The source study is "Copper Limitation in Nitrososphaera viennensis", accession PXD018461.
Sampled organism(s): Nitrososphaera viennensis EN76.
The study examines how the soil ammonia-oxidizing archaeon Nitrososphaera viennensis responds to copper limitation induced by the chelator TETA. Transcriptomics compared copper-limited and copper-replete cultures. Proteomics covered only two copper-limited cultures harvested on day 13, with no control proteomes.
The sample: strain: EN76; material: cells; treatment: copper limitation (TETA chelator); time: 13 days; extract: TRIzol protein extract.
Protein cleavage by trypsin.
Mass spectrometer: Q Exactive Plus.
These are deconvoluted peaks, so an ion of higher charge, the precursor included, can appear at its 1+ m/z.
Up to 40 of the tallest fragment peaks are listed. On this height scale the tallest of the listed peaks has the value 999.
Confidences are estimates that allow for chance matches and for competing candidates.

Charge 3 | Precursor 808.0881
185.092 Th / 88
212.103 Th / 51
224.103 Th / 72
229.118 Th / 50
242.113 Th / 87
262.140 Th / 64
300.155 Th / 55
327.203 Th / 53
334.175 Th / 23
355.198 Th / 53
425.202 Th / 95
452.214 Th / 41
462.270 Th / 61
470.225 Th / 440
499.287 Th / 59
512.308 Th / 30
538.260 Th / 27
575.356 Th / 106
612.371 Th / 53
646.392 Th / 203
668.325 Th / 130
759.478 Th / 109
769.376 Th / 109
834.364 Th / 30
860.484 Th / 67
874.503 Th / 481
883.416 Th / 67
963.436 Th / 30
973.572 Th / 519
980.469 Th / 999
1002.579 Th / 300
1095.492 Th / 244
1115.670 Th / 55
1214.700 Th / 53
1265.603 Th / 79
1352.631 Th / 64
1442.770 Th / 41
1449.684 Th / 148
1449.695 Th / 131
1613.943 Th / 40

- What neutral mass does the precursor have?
  The calculation (m/z − 1.00728) × 3 returns 2421.242 Da.

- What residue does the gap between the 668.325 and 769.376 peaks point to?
  The gap amounts to 101.051; the matching residue is threonine (T) at residue mass 101.048.

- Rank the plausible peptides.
  KAYVLAIDVPSGLDPNTGSVYDK (very strong)

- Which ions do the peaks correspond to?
  262.140 y2, 425.202 y3, 668.325 y6, 769.376 y7, 883.416 y8, 980.469 y9, 1095.492 y10, 1265.603 y12, 1352.631 y13, 1449.684 y14, 462.270 b4, 575.356 b5, 646.392 b6, 759.478 b7, 874.503 b8, 973.572 b9, 963.436 y9-NH3, 185.092 internal-PS, 212.103 internal-PN, 224.103 internal-PSG-H2O, 229.118 internal-ID, 242.113 internal-PSG, 300.155 internal-AID, 334.175 internal-AYV, 355.198 internal-PSGL, 470.225 internal-PSGLD

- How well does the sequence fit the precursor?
  The error is -0.1 ppm relative to the theoretical m/z of 808.0882.